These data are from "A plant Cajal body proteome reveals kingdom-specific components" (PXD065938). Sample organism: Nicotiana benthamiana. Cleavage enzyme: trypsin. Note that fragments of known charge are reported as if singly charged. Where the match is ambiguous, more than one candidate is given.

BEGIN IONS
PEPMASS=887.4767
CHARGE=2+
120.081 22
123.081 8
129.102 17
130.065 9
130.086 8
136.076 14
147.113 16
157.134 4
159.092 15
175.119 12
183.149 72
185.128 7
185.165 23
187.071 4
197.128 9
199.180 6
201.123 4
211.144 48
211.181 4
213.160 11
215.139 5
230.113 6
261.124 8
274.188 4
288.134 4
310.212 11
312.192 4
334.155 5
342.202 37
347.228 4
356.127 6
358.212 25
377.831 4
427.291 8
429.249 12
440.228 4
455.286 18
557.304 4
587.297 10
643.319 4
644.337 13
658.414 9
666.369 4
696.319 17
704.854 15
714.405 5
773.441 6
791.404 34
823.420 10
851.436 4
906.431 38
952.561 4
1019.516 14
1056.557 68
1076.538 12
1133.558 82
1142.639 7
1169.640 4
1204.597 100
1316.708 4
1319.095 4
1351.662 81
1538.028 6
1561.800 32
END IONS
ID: VIPIFAGGLDFSGPVER, probability 99%
Modifications: none
Molecular formula: C83H128N20O23
Calculated mass: 1772.9461 Da
Backbone bonds with an ion: 12 of 16
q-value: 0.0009
Source protein: magnesium chelatase (LOC104240347, A0A1U7Y2M3)
Position in protein: 356-372
Precursor neutral mass: 1772.939 Da
Peak annotations:
* 120.081 = imm(F)
* 175.119 = y1
* 183.149 = int IP-28
* 185.165 = a2
* 197.128 = int PV
* 211.144 = int IP
* 213.160 = b2
* 310.212 = b3
* 358.212 = int PIF
* 429.249 = int PIFA
* 557.304 = y5
* 644.337 = y6
* 791.404 = y7
* 906.431 = y8
* 1019.516 = y9
* 1076.538 = y10
* 1133.558 = y11
* 1204.597 = y12
* 1351.662 = y13
* 1561.800 = y15